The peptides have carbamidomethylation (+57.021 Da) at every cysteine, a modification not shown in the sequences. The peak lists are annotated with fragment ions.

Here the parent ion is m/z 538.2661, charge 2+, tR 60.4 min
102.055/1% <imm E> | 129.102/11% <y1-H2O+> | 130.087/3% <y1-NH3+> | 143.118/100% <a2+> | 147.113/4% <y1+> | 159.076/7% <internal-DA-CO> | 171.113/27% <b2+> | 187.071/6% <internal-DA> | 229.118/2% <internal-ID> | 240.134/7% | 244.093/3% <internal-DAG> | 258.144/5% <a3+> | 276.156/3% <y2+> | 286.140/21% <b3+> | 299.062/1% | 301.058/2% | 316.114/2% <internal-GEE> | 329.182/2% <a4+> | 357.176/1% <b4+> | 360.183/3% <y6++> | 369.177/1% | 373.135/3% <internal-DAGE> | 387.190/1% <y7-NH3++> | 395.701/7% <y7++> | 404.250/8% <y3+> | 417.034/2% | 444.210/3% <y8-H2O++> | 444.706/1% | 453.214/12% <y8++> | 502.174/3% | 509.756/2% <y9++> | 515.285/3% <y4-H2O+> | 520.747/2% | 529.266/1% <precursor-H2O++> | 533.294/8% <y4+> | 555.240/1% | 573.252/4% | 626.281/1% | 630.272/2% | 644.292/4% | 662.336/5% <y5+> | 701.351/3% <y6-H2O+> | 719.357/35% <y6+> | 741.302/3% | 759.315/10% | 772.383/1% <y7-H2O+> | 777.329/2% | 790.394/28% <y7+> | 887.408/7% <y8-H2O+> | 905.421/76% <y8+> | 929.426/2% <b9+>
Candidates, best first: {"GIDAGEEKEK": "almost certain"}
Modified residues: none
Formula: C44H74N12O19
Bond coverage: 9 of 9
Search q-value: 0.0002
Organism: Saccharomyces cerevisiae
Neutral mass: 1074.518 Da
Peptide ends: one end was not made by the enzyme

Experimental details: The origin of the sample is Saccharomyces cerevisiae. Sample conditions: material: mitochondria. Proteolytic enzyme: trypsin. Acquisition instrument: Orbitrap Exploris 480.